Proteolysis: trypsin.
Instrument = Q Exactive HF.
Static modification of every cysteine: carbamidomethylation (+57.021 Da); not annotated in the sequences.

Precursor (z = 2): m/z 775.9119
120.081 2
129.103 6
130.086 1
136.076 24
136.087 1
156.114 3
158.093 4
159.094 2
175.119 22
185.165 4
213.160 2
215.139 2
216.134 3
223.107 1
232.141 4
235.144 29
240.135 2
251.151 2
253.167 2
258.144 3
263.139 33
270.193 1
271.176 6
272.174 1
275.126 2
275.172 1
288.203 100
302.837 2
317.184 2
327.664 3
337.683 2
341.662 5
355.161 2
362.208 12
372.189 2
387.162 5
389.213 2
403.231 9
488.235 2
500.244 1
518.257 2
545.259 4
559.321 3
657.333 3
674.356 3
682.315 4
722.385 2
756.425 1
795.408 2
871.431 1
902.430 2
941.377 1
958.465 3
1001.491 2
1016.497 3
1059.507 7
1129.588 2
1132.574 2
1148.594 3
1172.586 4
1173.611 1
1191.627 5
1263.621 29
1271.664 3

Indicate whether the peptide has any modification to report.
No, there is none to report.

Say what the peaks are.
Imm-Y = 136.076, y1-NH3 = 158.093, y1 = 175.119, internal VI-CO = 185.165, internal VI = 213.160, internal IT = 215.139, a2 = 235.144, b2 = 263.139, y2-H2O = 270.193, y2-NH3 = 271.176, y2 = 288.203, b3 = 362.208, internal DRD = 387.162, y3 = 403.231, y4-H2O = 500.244, y4 = 518.257, y5-NH3 = 657.333, y5 = 674.356, y7-NH3 = 871.431, y8-NH3 = 958.465, y9-NH3 = 1059.507, b10 = 1148.594, y10-NH3 = 1172.586, b11 = 1263.621, y11-NH3 = 1271.664

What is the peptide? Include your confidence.
YVVITSVDRDDLR
Assignment confidence: secure
Probably co-isolated: HHNVGHLIYSSSSSVYGLNQK [z=3] - b2 = 275.126, y2 = 275.172, y3 = 389.213, b4 = 488.235, b5 = 545.259, y5 = 559.321, b6 = 682.315, y6 = 722.385